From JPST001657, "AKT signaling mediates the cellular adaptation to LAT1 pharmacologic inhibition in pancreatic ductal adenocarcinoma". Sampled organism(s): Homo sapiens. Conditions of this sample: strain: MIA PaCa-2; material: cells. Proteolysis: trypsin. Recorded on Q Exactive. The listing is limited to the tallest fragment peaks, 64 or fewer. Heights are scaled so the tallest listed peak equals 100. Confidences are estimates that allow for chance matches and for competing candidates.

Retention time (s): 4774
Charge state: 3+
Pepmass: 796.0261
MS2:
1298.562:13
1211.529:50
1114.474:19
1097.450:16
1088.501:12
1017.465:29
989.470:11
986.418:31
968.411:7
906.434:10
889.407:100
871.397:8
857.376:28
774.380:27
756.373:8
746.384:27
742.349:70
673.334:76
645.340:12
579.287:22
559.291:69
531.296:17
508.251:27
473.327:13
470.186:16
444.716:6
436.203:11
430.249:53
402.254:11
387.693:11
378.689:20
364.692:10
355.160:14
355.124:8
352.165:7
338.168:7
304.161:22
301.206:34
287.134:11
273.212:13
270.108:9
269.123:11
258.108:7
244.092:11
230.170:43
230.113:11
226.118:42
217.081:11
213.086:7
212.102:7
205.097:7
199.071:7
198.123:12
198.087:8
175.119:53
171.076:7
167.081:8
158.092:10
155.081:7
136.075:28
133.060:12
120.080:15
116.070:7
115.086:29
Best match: [TMT6plex]-AEENTDQASPQEDYAGFER
How sure: 0.99
Modified residues: a TMT 6/10/11-plex tag on the N-terminus
Elemental formula: C97[13C]4H149N26[15N]O40
Calculated mass: 2385.0560 Da
Bond coverage: 18 of 18
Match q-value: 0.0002
Protein match: Midasin (MDN1, Q9NU22)
Precursor neutral mass: 2385.056 Da
Peak identities: 120.080 -> imm. F, 136.075 -> imm. Y, 158.092 -> y1-NH3, 175.119 -> y1, 199.071 -> int(TD-H2O), 205.097 -> int(GF), 217.081 -> int(TD), 226.118 -> y3++, 230.113 -> int(QE-CO), 230.170 -> whole tag, 244.092 -> int(EN), 258.108 -> int(QE), 273.212 -> a1, 287.134 -> y2-NH3, 301.206 -> b1, 304.161 -> y2, 355.160 -> int(PQE), 402.254 -> a2, 430.249 -> b2, 470.186 -> int(PQED), 508.251 -> y4, 531.296 -> a3, 559.291 -> b3, 579.287 -> y5, 645.340 -> a4, 673.334 -> b4, 742.349 -> y6, 746.384 -> a5, 756.373 -> b5-H2O, 774.380 -> b5, 857.376 -> y7, 871.397 -> b6-H2O, 889.407 -> b6, 968.411 -> y8-H2O, 986.418 -> y8, 989.470 -> a7, 1017.465 -> b7, 1088.501 -> b8, 1097.450 -> y9-NH3, 1114.474 -> y9, 1211.529 -> y10, 1298.562 -> y11